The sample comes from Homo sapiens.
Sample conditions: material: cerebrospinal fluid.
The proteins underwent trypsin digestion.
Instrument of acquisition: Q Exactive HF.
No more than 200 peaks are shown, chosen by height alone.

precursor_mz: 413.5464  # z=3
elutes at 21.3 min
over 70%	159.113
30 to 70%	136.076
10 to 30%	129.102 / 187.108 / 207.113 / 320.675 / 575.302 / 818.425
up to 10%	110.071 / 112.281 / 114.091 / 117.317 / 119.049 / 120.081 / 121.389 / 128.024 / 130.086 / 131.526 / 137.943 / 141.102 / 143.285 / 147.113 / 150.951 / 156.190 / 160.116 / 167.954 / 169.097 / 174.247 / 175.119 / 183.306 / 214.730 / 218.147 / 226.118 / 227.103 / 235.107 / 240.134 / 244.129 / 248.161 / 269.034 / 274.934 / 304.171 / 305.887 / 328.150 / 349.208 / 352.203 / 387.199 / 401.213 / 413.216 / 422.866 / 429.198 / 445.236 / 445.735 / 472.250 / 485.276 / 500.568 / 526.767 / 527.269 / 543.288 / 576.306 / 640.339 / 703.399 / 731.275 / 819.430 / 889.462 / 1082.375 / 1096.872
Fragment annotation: 147.113 y1; 248.161 y2; 349.208 y3; 575.302 y5; 703.399 y6; 352.203 y6(2+); 818.425 y7; 889.462 y8; 445.236 y8(2+); 526.767 y9(2+); 187.108 b2; 129.102 y1-H2O; 130.086 y1-NH3; 169.097 b2-H2O; 159.113 a2; 207.113 int YA-CO; 227.103 int PE; 235.107 int YA; 244.129 int DK; 328.150 int PET; 429.198 int PETT; 136.076 immonium Y; 160.116 a2 iso1; 445.735 y8(2+) iso1; 527.269 y9(2+) iso1; 576.306 y5 iso1; 819.430 y7 iso1
Leading candidate: SVYADKPETTK, confident
Calculated mass: 1237.6190 Da
Mass error: -1.3 ppm
Explained intensity: 72%
Organism: Homo sapiens
Cleavage: one end was not made by the enzyme
Order not shown by the fragments: S1-V2, P7-E8